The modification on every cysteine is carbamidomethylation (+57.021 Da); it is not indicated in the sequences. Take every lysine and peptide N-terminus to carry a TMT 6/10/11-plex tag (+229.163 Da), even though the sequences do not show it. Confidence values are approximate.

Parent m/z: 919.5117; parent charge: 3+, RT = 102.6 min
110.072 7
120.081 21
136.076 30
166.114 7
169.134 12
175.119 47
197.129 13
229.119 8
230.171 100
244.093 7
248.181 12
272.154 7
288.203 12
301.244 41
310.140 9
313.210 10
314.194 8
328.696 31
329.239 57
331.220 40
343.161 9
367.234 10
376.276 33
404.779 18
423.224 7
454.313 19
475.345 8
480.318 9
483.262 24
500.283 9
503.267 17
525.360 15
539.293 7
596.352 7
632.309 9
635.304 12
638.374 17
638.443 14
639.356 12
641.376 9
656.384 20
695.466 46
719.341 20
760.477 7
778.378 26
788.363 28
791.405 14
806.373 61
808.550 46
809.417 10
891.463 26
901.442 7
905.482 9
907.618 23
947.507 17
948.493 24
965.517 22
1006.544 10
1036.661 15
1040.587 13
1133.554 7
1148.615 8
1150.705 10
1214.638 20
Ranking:
#1 VPVLGIVENMSYFIPPDLPDRR, probability 0.99
Error: +7.2 ppm
Bond coverage: 13 of 21
Precursor neutral mass: 2755.513 Da
Matched peaks:
110.072 7 none
120.081 21 F immonium
136.076 30 Y immonium
166.114 7 y2 2+
169.134 12 internal PV-CO
175.119 47 y1
197.129 13 internal PV
229.119 8 internal VE
230.171 100 whole tag
244.093 7 internal EN
248.181 12 none
272.154 7 y4 2+
288.203 12 none
301.244 41 a1
310.140 9 internal PPD
313.210 10 y2-H2O
314.194 8 y2-NH3
328.696 31 y5 2+
329.239 57 b1
331.220 40 y2
343.161 9 internal VEN
367.234 10 internal PVLG
376.276 33 none
404.779 18 none
423.224 7 internal IPPD
454.313 19 none
475.345 8 none
480.318 9 internal PVLGI
483.262 24 y8 2+
500.283 9 none
503.267 17 none
525.360 15 b3
539.293 7 none
596.352 7 none
632.309 9 none
635.304 12 internal PPDLPD
638.374 17 y5-H2O
638.443 14 b4
639.356 12 y5-NH3
641.376 9 none
656.384 20 y5
695.466 46 b5
719.341 20 none
760.477 7 none
778.378 26 none
788.363 28 none
791.405 14 none
806.373 61 none
808.550 46 b6
809.417 10 none
891.463 26 none
901.442 7 none
905.482 9 none
907.618 23 b7
947.507 17 y8-H2O
948.493 24 y8-NH3
965.517 22 y8
1006.544 10 none
1036.661 15 b8
1040.587 13 none
1133.554 7 none
1148.615 8 none
1150.705 10 b9
1214.638 20 y21 2+

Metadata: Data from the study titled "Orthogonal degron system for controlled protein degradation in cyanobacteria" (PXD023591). The sample under study is from Synechococcus elongatus PCC 7942 = FACHB-805. Protease used: trypsin.